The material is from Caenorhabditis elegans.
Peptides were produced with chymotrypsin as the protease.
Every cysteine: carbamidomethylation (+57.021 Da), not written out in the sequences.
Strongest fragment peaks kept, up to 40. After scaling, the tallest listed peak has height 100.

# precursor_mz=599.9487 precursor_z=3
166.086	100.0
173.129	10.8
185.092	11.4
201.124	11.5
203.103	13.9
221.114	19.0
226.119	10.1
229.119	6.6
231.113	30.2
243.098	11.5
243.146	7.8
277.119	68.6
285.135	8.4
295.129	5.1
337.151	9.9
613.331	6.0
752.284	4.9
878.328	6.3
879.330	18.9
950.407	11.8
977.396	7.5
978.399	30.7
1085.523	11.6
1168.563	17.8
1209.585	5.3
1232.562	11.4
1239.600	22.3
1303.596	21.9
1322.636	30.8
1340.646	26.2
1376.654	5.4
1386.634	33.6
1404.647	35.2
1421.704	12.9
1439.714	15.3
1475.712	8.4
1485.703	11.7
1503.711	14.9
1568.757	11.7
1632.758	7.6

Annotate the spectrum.
166.086 -> y1, 295.129 -> y2, 243.098 -> b2, 613.331 -> b5, 1085.523 -> b9, 1232.562 -> b10, 1303.596 -> b11, 1404.647 -> b12, 1503.711 -> b13, 1632.758 -> b14, 277.119 -> y2-H2O, 1168.563 -> b10-CH4SO, 1239.600 -> b11-CH4SO, 1340.646 -> b12-CH4SO, 1386.634 -> b12-H2O, 1439.714 -> b13-CH4SO, 1485.703 -> b13-H2O, 1568.757 -> b14-CH4SO, 1376.654 -> a12, 1475.712 -> a13, 173.129 -> internal TV-CO, 201.124 -> internal TV, 229.119 -> internal VE, 243.146 -> internal NK

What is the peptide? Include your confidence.
(+42.01)-AENKKKNDDM(+15.99)ATVEF, 99%

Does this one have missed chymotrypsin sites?
No site was missed.